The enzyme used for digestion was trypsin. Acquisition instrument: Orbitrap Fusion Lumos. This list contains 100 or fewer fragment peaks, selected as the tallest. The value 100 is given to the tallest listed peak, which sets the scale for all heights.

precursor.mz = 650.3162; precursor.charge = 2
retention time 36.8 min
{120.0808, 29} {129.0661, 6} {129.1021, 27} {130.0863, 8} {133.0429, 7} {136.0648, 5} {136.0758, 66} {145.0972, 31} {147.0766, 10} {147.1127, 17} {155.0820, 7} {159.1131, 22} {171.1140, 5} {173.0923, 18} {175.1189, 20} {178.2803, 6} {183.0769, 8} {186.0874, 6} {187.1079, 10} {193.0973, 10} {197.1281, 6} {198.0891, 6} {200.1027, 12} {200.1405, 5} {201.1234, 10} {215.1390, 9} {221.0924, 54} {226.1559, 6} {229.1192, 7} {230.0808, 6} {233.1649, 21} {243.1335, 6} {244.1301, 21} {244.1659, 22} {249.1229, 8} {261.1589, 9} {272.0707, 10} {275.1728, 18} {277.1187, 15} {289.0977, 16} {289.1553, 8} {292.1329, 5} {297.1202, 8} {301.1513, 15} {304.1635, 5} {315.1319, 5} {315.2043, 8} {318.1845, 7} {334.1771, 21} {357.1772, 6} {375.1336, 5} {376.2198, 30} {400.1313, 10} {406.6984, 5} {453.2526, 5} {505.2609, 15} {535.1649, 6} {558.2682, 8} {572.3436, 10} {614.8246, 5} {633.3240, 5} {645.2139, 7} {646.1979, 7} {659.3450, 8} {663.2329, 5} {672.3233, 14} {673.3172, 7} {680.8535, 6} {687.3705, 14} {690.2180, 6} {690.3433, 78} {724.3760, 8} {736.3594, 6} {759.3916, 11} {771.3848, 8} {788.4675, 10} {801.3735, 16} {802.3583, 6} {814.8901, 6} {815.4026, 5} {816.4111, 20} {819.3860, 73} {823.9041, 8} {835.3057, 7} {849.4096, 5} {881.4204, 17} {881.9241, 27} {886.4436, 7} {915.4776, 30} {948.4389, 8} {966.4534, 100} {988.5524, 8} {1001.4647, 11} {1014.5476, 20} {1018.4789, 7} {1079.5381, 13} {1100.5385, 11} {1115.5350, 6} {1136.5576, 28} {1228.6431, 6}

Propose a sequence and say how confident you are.
YGLFEGQETGAK, high, 99%

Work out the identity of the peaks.
ion	m/z
y1	147.1127
y3	275.1728
y4	376.2198
y5	505.2609
y6	633.3240
y7	690.3433
y8	819.3860
y9	966.4534
y10	1079.5381
y11	1136.5576
b2	221.0924
b3	334.1771
y1-H2O	129.1021
y1-NH3	130.0863
y2-H2O	200.1405
y2-NH3	201.1234
y7-NH3	673.3172
y8-H2O	801.3735
y8-NH3	802.3583
y9-H2O	948.4389
a2	193.0973
internal GA	129.0661
internal GL	171.1140
internal GQ	186.0874
internal LF-CO	233.1649
internal FE-CO	249.1229
internal LF	261.1589
internal FE	277.1187
internal EGQ-H2O	297.1202
internal EGQ	315.1319
internal GLF	318.1845
imm(F)	120.0808
imm(Y)	136.0758

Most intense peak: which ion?
The peak at m/z 966.4534 is assigned to y9, which represents the last 9 residues (FEGQETGAK), charge 1+.

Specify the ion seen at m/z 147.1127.
It is y1 at m/z 147.1127: the last residue (K), charge 1+.

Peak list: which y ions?
y1, y3, y4, y5, y6, y7, y8, y9, y10 and y11.